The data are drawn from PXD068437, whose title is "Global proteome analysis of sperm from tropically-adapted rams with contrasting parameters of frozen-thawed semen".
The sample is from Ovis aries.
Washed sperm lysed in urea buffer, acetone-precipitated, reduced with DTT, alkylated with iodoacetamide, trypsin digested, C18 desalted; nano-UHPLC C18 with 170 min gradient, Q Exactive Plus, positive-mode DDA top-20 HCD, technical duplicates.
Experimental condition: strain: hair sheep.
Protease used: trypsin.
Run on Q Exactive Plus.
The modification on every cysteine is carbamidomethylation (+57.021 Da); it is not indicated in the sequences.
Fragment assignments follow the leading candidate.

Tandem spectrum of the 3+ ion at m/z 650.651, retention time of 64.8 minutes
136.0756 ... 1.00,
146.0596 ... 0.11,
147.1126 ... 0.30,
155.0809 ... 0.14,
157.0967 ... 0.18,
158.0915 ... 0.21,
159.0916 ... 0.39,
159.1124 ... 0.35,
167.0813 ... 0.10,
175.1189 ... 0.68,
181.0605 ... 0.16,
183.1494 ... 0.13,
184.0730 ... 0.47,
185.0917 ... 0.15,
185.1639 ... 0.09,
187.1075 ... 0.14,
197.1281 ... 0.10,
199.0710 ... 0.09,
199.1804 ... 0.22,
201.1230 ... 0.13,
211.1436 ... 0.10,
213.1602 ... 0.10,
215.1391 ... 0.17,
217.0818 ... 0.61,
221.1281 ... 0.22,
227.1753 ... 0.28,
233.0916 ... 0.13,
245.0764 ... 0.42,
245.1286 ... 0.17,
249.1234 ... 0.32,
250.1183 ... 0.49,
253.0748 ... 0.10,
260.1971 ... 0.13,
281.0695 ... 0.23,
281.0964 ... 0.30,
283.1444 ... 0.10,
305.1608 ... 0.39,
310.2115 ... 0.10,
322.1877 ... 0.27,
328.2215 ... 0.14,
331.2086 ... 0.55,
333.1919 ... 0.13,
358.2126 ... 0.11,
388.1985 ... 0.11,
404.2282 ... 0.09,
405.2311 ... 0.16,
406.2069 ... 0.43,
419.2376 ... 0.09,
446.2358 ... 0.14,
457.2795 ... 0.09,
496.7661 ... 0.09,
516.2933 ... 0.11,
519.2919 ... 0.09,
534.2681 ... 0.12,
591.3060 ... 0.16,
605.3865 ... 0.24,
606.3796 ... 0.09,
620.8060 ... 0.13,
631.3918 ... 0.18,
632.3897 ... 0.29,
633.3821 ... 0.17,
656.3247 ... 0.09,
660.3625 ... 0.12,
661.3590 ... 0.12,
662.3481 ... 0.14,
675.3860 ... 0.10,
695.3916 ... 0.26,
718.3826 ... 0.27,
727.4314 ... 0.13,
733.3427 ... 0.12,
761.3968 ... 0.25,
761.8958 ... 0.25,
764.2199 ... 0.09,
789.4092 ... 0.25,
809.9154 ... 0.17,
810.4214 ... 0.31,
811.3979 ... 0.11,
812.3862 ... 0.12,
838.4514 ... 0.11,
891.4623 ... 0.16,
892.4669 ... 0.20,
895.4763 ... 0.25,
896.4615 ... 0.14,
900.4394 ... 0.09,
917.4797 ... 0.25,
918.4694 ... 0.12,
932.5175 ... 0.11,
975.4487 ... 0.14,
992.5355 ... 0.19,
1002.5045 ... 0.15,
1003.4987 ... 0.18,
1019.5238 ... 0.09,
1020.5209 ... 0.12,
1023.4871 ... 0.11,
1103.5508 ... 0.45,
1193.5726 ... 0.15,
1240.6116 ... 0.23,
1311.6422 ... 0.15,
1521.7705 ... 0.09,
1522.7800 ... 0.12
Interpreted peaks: 175.1189 is y1 +R, 331.2086 is y3 +VG, 446.2358 is y4 +D, 660.3625 is y6 +TL, 789.4092 is y7 +E, 1103.5508 is y9 +WQ, 1240.6116 is y10 +H, 620.8060 is y10^2, 1311.6422 is y11 +A, 656.3247 is y11^2, 1521.7705 is y13 +PL, 761.3968 is y13^2, 809.9154 is y14^2 +P, 245.0764 is b2 +DE, 158.0915 is y1-17, 900.4394 is y8-17, 217.0818 is a2, 322.1877 is int LAH, 419.2376 is int PLAH, 516.2933 is int PPLAH, 159.0916 is Imm-W, 761.8958 is y13^2 iso1, 810.4214 is y14^2 iso1, 1522.7800 is y13 iso1
Top hit: DESPPLAHWQETLDVGR
Confidence: 99%
Runners-up: none
Modified residues: none | Formula: C85H128N24O29 | Intensity explained: 31% | Backbone bonds with an ion: 11 of 16 | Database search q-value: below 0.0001 | Order not fixed by the main ion series: D1-E2, P5-L6, W9-Q10, T12-L13, V15-G16